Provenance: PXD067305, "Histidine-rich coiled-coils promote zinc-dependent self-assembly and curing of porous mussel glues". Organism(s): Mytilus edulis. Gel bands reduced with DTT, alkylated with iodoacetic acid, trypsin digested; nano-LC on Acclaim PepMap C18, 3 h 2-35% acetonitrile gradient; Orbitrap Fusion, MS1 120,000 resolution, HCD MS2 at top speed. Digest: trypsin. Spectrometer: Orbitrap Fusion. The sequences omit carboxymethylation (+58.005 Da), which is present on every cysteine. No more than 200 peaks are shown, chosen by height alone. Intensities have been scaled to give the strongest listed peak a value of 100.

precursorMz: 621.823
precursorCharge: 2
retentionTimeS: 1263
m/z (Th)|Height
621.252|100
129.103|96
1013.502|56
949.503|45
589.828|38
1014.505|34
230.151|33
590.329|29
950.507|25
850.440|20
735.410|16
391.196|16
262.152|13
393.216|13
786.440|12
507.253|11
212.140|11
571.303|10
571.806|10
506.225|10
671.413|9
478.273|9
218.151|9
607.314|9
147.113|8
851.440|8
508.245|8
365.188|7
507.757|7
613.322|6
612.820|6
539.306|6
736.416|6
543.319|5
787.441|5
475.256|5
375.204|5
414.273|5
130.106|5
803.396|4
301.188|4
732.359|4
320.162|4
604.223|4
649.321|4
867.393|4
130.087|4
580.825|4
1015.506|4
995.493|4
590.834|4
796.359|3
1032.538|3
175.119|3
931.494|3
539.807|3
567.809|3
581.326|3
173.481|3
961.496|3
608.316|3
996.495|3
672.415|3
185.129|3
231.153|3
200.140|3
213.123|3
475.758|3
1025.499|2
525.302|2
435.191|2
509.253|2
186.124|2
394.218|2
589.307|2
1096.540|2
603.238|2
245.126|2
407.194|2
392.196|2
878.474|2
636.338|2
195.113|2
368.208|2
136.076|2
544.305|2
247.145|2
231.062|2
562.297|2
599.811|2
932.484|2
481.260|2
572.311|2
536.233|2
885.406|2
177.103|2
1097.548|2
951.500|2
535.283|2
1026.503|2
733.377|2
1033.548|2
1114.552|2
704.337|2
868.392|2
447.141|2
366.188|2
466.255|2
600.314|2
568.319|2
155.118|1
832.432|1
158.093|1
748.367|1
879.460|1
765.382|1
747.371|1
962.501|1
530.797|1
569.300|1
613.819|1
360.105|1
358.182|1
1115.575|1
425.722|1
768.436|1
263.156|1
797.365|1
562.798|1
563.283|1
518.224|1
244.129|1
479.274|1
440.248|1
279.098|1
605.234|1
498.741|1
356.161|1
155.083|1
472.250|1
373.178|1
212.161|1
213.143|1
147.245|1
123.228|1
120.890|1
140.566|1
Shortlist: {"TKYDKELM(ox)AK": "firm, 99%"}
Elemental formula: C54H91N13O18S
Calculated monoisotopic mass: 1241.6326 Da
Cleavages seen: 9 of 9
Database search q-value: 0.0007
Source protein: Paramyosin (MEDL_24660, A0A8S3RM96)
Position in protein: 299-308
Residues the ladder does not order: none
Peak assignments: 129.103 = y1-18 | 130.087 = y1-17 | 130.106 = y1-18 isotope | 136.076 = Imm-Y | 147.113 = y1 | 200.140 = y2-18 | 212.140 = b2-18 | 213.123 = b2-17 | 213.143 = b2-18 isotope | 218.151 = y2 | 230.151 = b2 | 231.153 = b2 isotope | 244.129 = DK internal | 279.098 = YD internal | 301.188 = y3-64 | 365.188 = y3 | 366.188 = y3 isotope | 368.208 = y6^2 | 375.204 = b3-18 | 393.216 = b3 | 394.218 = b3 isotope | 407.194 = KYD internal | 414.273 = y4-64 | 425.722 = y7^2 | 475.256 = y8-64^2 | 475.758 = y8-64^2 isotope | 478.273 = y4 | 479.274 = y4 isotope | 498.741 = y8-17^2 | 507.253 = y8^2 | 507.757 = y8^2 isotope | 508.245 = b4 | 539.306 = y9-64^2 | 539.807 = y9-64^2 isotope | 543.319 = y5-64 | 562.297 = y9-18^2 | 562.798 = y9-18^2 isotope | 571.303 = y9^2 | 571.806 = y9^2 isotope | 572.311 = y9^2 2nd isotope | 589.307 = y5-18 | 589.828 = precursor-64^2 | 590.329 = precursor-64^2 isotope | 590.834 = precursor-64^2 2nd isotope | 607.314 = y5 | 608.316 = y5 isotope | 612.820 = precursor-18^2 | 613.322 = precursor-18^2 isotope | 613.819 = precursor-18^2 2nd isotope | 636.338 = b5 | 671.413 = y6-64 | 672.415 = y6-64 isotope | 735.410 = y6 | 736.416 = y6 isotope | 747.371 = b6-18 | 765.382 = b6 | 786.440 = y7-64 | 787.441 = y7-64 isotope | 832.432 = y7-18 | 850.440 = y7 | 851.440 = y7 isotope | 878.474 = b7 | 949.503 = y8-64 | 950.507 = y8-64 isotope | 995.493 = y8-18 | 996.495 = y8-18 isotope | 1013.502 = y8 | 1014.505 = y8 isotope | 1015.506 = y8 2nd isotope | 1025.499 = b8 | 1026.503 = b8 isotope | 1032.538 = b9-64 | 1033.548 = b9-64 isotope | 1096.540 = b9 | 1097.548 = b9 isotope